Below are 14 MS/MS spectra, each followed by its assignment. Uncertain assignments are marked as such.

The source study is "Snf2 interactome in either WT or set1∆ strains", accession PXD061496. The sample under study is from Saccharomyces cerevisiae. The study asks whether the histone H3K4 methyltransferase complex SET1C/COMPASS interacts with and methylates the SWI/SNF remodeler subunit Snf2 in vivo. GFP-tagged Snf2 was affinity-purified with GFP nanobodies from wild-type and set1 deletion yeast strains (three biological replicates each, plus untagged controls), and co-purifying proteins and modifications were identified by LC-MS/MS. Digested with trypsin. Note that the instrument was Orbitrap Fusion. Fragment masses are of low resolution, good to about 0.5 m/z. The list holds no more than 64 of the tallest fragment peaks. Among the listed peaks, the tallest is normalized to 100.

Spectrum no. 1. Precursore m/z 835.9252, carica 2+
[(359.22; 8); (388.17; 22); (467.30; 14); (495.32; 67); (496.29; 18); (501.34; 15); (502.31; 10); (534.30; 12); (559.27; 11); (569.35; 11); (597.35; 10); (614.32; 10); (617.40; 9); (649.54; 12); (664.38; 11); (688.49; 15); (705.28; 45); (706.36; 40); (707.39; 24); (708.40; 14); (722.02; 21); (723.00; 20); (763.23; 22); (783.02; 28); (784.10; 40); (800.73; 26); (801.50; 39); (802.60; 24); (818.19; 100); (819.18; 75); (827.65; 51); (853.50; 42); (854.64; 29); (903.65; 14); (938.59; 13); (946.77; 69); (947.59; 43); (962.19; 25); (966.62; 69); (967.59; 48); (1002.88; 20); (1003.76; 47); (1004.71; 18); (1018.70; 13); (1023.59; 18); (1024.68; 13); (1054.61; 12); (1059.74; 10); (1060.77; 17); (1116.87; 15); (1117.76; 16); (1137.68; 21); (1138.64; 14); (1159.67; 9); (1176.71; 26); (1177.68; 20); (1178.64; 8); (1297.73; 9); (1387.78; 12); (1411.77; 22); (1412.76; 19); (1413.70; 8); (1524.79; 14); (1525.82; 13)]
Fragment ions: 467.30: a4 | 495.32: b4 | 496.29: b4 13C | 534.30: y4 | 649.54: b11^2+ | 688.49: b6-18 | 705.28: y6 | 818.19: y7 | 853.50: b7 | 854.64: b7 13C | 966.62: b8 | 967.59: b8 13C | 1023.59: b9 | 1024.68: b9 13C | 1137.68: b10 | 1138.64: b10 13C | 1159.67: y10-17 | 1176.71: y10 | 1177.68: y10 13C | 1297.73: b11 | 1387.78: y12 | 1411.77: b12 | 1412.76: b12 13C | 1524.79: b13 | 1525.82: b13 13C
Likeliest peptide: [Formyl]-RVPNPNFLGNC[Carbamidomethyl]NIK
Posterior probability: 0.65

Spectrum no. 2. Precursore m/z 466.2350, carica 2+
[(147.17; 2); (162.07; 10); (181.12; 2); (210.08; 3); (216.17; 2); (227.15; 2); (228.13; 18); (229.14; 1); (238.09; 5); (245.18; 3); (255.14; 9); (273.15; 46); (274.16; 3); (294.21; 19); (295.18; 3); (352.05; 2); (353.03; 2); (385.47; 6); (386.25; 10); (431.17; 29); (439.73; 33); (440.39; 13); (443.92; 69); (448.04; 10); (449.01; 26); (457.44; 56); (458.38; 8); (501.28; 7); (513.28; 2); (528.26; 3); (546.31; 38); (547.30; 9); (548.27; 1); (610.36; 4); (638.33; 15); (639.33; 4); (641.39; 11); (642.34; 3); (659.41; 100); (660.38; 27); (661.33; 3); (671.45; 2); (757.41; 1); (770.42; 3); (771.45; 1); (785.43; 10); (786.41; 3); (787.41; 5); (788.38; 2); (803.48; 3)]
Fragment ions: 147.17: y1 | 245.18: a2 | 255.14: b2-18 | 273.15: b2 | 294.21: y2 | 386.25: b3 | 431.17: y3 | 457.44: p-18^2+ | 501.28: b4 | 528.26: y4-18 | 546.31: y4 | 547.30: y4 13C | 610.36: a5 | 638.33: b5 | 639.33: b5 13C | 641.39: y5-18 | 659.41: y5 | 660.38: y5 13C | 770.42: y6-17 | 771.45: y6-17 13C | 785.43: b6 | 786.41: b6 13C | 787.41: y6 | 788.38: y6 13C
Likeliest peptide: [Carbamidomethyl]-SQIDHFK
Posterior probability: 0.80

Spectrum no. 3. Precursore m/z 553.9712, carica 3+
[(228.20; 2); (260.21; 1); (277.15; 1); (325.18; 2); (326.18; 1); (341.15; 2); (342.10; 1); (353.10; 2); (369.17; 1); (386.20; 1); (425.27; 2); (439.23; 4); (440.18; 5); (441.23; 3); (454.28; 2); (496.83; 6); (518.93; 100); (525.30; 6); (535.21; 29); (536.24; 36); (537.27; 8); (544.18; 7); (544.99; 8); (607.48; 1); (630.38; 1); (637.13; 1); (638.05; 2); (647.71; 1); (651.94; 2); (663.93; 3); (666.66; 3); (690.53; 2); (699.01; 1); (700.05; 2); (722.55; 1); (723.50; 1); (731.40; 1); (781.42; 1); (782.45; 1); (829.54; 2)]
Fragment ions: 666.66: y12^2+
Likeliest peptide: NPNMKPVPYAGDIIK as its M+3 isotope
Posterior probability: 0.30

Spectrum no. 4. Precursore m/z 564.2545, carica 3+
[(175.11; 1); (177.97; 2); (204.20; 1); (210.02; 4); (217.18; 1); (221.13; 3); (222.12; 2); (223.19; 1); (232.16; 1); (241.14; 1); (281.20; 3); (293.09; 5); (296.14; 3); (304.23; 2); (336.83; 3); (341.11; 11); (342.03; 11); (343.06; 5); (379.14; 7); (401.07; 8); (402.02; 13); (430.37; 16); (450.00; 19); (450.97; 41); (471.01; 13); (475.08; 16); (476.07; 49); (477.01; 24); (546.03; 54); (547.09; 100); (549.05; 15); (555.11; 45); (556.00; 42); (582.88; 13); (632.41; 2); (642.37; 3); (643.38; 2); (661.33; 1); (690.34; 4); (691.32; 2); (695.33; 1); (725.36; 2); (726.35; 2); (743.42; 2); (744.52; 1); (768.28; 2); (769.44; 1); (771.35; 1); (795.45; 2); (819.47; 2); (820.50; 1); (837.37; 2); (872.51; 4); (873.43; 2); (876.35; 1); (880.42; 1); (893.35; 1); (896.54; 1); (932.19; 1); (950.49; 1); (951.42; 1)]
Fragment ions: 281.20: y4^2+ | 296.14: b2-17 | 304.23: y2 | 475.08: y7^2+ | 642.37: b5 | 690.34: y5 | 691.32: y5 13C | 743.42: b6 | 744.52: b6 13C | 872.51: b7 | 873.43: b7 13C
Likeliest peptide: [Formyl]-QRAEETEEEEKER
Posterior probability: 0.35

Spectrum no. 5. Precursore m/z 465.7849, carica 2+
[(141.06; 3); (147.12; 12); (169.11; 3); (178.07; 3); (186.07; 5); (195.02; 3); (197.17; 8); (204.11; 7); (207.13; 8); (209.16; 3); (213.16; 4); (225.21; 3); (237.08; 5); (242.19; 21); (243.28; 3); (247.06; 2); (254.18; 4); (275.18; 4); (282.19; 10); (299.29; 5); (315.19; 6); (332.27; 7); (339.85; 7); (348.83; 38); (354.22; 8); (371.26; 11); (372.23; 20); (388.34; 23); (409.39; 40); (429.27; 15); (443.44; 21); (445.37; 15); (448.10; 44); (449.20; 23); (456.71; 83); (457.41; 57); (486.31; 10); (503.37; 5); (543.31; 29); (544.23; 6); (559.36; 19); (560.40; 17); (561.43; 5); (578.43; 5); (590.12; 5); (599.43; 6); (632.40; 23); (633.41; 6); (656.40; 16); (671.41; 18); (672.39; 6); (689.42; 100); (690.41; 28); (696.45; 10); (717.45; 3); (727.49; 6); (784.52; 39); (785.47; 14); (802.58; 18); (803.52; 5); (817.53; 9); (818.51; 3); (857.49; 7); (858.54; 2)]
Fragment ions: no assignments
Likeliest peptide: unassigned

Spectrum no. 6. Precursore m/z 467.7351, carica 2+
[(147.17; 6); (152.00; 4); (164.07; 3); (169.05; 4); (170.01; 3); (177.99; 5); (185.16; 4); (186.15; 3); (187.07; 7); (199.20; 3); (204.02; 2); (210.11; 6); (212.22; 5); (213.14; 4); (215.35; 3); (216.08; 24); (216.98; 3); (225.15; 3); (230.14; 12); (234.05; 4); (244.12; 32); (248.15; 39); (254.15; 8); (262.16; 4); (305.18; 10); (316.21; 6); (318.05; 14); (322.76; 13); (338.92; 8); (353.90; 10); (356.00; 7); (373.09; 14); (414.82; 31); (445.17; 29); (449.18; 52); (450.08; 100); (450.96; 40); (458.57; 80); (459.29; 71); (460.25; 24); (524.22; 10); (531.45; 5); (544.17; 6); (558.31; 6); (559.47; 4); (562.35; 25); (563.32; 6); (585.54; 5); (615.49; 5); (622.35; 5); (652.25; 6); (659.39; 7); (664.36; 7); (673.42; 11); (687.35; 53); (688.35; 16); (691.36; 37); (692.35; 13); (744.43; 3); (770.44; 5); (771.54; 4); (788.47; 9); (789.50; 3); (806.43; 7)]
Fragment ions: 147.17: y1 | 216.08: a2 | 230.14: y2-18 | 244.12: b2 | 248.15: y2 | 373.09: b3 | 458.57: p-18^2+ | 558.31: b4 | 562.35: y4 | 563.32: y4 13C | 673.42: y5-18 | 687.35: b5 | 688.35: b5 13C | 691.36: y5 | 692.35: y5 13C | 770.44: b6-18 | 788.47: b6 | 789.50: b6 13C
Likeliest peptide: GWEK[Carbamidomethyl]ETK
Posterior probability: 0.45
Could also be: GWEKE[Carbamidomethyl]TK 0.15
Too few site-determining ions to place the modification firmly.

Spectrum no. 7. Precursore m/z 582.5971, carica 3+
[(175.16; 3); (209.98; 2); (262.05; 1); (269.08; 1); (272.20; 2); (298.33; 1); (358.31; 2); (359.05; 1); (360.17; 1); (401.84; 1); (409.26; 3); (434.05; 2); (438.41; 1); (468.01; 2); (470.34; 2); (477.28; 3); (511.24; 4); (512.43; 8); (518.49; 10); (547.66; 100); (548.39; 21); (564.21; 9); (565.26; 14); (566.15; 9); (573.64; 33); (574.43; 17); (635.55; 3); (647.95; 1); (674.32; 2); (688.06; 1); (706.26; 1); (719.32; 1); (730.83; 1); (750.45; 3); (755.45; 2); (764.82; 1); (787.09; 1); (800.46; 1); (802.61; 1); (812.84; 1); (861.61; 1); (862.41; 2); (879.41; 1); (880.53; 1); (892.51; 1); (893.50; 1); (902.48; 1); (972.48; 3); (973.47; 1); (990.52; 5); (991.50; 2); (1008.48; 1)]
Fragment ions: 175.16: b2 | 548.39: b7
Likeliest peptide: SSGSSAASSAASSAASSASSK
Posterior probability: 0.55

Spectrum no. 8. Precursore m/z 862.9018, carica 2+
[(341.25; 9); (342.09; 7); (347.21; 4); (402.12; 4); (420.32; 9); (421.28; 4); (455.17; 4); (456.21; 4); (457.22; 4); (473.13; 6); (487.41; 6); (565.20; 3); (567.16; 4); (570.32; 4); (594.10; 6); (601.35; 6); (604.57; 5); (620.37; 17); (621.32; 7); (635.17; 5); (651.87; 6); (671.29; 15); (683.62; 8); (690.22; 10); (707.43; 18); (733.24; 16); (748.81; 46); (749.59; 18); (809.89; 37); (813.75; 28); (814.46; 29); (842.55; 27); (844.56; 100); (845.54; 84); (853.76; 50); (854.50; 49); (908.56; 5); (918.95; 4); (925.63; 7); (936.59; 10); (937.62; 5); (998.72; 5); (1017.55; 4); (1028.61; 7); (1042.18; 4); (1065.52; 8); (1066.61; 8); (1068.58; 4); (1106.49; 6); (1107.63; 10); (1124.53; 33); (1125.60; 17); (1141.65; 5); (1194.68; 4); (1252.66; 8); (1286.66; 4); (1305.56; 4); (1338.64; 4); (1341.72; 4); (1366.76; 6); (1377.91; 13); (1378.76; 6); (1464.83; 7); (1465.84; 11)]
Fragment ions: 341.25: b3-18 | 455.17: b4-18 | 456.21: b4-17 | 457.22: y8^2+ | 473.13: b4 | 570.32: y5 | 601.35: b5 | 671.29: y6 | 683.62: y12^2+ | 853.76: p-18^2+ | 908.56: b8-17 | 925.63: b8 | 1106.49: y10-18 | 1124.53: y10 | 1125.60: y10 13C | 1194.68: b11-18 | 1252.66: y11 | 1341.72: b12 | 1366.76: y12
Likeliest peptide: NPFNKPNIETGENHN
Posterior probability: 0.99

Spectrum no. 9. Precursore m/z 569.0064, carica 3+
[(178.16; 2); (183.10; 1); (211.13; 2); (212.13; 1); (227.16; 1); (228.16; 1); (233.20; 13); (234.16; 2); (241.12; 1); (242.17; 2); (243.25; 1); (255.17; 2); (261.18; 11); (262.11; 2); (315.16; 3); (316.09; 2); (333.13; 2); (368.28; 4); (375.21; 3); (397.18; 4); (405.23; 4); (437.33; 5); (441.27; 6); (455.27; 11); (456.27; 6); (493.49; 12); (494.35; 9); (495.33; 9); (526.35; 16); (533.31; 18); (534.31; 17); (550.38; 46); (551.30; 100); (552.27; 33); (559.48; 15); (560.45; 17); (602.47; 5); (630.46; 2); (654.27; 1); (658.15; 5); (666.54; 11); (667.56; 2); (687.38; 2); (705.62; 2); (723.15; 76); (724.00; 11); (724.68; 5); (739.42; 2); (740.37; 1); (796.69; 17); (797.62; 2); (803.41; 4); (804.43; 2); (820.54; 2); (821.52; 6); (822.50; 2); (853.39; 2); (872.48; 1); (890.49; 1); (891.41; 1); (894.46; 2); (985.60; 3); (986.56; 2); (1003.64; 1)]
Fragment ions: 233.20: a2 | 261.18: b2 | 666.54: y10^2+ | 723.15: y11^2+ | 796.69: y12^2+
Likeliest peptide: IFLQQFLQE[Carbamidomethyl]LLKK
Posterior probability: 0.45
Could also be: IFLQQFLQELLK[Carbamidomethyl]K 0.25
Too few site-determining ions to place the modification firmly.

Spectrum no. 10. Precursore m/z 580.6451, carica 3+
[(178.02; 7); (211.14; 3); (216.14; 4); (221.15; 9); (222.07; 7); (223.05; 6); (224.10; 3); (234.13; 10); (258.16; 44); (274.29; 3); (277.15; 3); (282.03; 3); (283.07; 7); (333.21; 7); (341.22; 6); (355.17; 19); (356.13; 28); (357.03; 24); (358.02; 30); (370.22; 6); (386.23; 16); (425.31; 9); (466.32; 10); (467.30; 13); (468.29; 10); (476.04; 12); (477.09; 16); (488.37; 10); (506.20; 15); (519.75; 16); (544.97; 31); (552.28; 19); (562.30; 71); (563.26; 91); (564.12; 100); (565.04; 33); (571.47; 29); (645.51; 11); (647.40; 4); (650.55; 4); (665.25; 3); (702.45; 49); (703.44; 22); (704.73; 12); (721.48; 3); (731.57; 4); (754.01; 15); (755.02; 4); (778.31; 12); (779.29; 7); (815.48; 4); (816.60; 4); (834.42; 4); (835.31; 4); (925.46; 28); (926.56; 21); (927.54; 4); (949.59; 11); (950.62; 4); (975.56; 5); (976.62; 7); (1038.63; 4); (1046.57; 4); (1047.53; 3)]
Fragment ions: 216.14: y2-18 | 234.13: y2 | 333.21: y3 | 519.75: b9^2+ | 552.28: b5 | 645.51: y6 | 665.25: b6 | 702.45: y7 | 703.44: y7 13C | 704.73: b13^2+ | 754.01: b14^2+ | 778.31: b7 | 779.29: b7 13C | 815.48: y8 | 925.46: b8 | 926.56: b8 13C | 1038.63: b9
Likeliest peptide: [Formyl]-SGYSEIIFLGAQIVSK
Posterior probability: 0.25
Could also be: SGYS[Formyl]EIIFLGAQIVSK 0.05; S[Formyl]GYSEIIFLGAQIVSK 0.05
Too few site-determining ions to place the modification firmly.

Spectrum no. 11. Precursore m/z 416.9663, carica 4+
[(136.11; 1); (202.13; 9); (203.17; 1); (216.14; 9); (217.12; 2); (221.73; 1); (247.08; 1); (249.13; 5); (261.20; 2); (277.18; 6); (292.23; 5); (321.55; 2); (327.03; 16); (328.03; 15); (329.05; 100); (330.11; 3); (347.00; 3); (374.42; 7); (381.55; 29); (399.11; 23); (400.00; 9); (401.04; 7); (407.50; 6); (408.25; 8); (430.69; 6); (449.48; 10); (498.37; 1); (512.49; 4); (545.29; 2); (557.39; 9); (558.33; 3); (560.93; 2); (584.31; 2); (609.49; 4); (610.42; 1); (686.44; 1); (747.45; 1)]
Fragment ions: 249.13: y4^2+ | 292.23: a2 | 430.69: y7^2+ | 449.48: y11^3+ | 512.49: y8^2+ | 609.49: y10^2+
Likeliest peptide: [Carbamidomethyl]-DFKPPYIYSHVNK
Posterior probability: 0.20
Could also be: D[Carbamidomethyl]FKPPYIYSHVNK 0.10
Too few site-determining ions to place the modification firmly.

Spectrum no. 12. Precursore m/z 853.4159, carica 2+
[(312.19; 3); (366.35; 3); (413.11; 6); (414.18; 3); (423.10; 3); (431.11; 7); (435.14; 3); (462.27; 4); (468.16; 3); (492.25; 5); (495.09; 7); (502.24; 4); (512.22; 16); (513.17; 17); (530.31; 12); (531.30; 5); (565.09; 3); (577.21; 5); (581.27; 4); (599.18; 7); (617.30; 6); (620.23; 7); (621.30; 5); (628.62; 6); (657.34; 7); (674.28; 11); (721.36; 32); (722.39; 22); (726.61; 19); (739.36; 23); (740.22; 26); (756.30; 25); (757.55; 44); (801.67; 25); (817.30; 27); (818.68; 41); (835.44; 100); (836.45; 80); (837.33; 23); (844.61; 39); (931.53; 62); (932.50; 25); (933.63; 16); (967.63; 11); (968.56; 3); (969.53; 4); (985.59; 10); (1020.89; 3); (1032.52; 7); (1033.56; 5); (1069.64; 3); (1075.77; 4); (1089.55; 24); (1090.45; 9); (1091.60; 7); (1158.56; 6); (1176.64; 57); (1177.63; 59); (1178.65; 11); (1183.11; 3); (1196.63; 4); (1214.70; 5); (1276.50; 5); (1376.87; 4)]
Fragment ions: 312.19: b3-18 | 413.11: b4-18 | 431.11: b4 | 492.25: y4 | 502.24: a5 | 512.22: b5-18 | 513.17: b5-17 | 530.31: b5 | 531.30: b5 13C | 617.30: b6 | 620.23: y5 | 657.34: b7-17 | 674.28: b7 | 721.36: y6 | 844.61: p-18^2+ | 931.53: y8 | 932.50: y8 13C | 967.63: b10-18 | 985.59: b10 | 1032.52: y9 | 1033.56: y9 13C | 1069.64: b11-17 | 1089.55: y10 | 1090.45: y10 13C | 1158.56: y11-18 | 1176.64: y11 | 1196.63: b12-18 | 1214.70: b12
Likeliest peptide: NSQTVSGTPITQTES[Formyl]K
Posterior probability: 0.65
Could also be: NSQTVSGTPITQT[Formyl]ESK 0.25
Too few site-determining ions to place the modification firmly.

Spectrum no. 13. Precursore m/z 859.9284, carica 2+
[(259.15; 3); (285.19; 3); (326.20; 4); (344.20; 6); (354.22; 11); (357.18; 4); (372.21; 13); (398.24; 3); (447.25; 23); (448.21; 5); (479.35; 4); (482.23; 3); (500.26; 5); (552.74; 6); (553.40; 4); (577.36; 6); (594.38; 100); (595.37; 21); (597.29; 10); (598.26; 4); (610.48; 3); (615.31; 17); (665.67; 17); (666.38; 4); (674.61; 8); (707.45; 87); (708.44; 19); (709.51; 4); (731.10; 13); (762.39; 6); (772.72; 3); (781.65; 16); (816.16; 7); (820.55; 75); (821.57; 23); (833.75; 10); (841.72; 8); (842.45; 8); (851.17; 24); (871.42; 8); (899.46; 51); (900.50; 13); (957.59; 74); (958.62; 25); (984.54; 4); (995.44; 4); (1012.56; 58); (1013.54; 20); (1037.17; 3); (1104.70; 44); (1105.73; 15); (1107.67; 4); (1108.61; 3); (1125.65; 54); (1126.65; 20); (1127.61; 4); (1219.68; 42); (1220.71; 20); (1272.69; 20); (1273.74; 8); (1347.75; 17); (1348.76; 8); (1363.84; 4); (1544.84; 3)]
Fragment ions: 259.15: b2 | 344.20: a3 | 354.22: b3-18 | 372.21: b3 | 447.25: y4 | 448.21: y4 13C | 479.35: y8^2+ | 482.23: b4-18 | 500.26: b4 | 577.36: y5-17 | 594.38: y5 | 595.37: y5 13C | 597.29: b5-18 | 610.48: y10^2+ | 615.31: b5 | 674.61: y11^2+ | 707.45: y6 | 708.44: y6 13C | 731.10: y12^2+ | 762.39: b6 | 781.65: y13^2+ | 820.55: y7 | 821.57: y7 13C | 851.17: p-18^2+ | 871.42: a7 | 899.46: b7 | 900.50: b7 13C | 957.59: y8 | 958.62: y8 13C | 984.54: a8 | 995.44: b8-17 | 1012.56: b8 | 1013.54: b8 13C | 1104.70: y9 | 1105.73: y9 13C | 1107.67: b9-18 | 1125.65: b9 | 1126.65: b9 13C | 1219.68: y10 | 1220.71: y10 13C | 1272.69: b10 | 1273.74: b10 13C | 1347.75: y11 | 1348.76: y11 13C
Likeliest peptide: [Formyl]-ETLQDFHLIFSNAR
Posterior probability: 0.85

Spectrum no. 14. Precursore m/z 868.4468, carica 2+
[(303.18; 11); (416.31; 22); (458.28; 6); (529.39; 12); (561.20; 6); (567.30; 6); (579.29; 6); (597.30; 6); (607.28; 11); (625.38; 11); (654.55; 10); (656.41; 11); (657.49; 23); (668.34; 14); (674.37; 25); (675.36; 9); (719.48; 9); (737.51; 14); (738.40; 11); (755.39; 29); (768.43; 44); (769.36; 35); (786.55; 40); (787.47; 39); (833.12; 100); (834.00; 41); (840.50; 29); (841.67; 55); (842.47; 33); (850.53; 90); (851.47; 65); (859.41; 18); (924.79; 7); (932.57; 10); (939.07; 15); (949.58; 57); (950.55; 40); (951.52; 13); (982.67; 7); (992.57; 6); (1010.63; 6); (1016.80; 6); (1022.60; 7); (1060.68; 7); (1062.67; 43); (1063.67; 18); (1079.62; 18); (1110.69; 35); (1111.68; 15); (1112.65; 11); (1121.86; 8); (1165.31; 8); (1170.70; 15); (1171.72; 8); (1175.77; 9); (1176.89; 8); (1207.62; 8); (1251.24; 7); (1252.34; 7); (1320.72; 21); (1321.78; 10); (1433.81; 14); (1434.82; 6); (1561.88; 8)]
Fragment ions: 303.18: y2 | 416.31: y3 | 529.39: y4 | 561.20: b5 | 656.41: b6-18 | 657.49: y5 | 674.37: b6 | 675.36: b6 13C | 786.55: y6 | 833.12: y13^2+ | 859.41: p-18^2+ | 932.57: y7-17 or b8-18 | 949.58: y7 | 1062.67: y8 | 1063.67: y8 13C | 1079.62: b9 | 1175.77: y9 | 1207.62: b10 | 1320.72: b11 | 1321.78: b11 13C | 1433.81: b12 | 1434.82: b12 13C | 1561.88: b13
Likeliest peptide: ADTD[Carbamidomethyl]TLLYEQIIQR
Posterior probability: 0.25
Could also be: AD[Carbamidomethyl]TDTLLYEQIIQR 0.25; [Carbamidomethyl]-ADTDTLLYEQIIQR 0.20
Too few site-determining ions to place the modification firmly.